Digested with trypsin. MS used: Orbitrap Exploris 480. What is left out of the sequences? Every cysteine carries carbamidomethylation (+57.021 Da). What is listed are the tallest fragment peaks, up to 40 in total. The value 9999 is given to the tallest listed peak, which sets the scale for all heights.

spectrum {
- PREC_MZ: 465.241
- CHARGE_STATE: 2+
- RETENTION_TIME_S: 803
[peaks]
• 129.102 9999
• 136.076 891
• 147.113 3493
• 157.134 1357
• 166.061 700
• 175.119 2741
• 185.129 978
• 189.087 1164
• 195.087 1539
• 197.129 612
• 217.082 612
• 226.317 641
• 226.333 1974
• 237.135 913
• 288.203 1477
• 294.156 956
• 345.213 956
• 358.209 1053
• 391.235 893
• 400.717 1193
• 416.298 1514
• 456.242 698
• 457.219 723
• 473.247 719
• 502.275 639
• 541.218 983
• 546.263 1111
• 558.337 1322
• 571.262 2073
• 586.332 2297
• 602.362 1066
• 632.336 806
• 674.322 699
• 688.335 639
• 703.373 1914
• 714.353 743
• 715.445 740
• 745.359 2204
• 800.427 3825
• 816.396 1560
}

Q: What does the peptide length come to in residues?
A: Peptide length = 8 residues.

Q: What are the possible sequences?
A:
* LAAQNQER (0.90)

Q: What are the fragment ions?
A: 157.134 = a_2 | 175.119 = y_1 | 185.129 = b_2 | 456.242 = prec-H2O++ | 546.263 = y_4 | 674.322 = y_5 | 745.359 = y_6 | 816.396 = y_7
Likely co-fragmented peptide: HGVYNPNK (2+, m/z 464.74): 147.113 = y_1 | 195.087 = b_2 | 294.156 = b_3 | 358.209 = y_3 | 457.219 = b_4 | 571.262 = b_5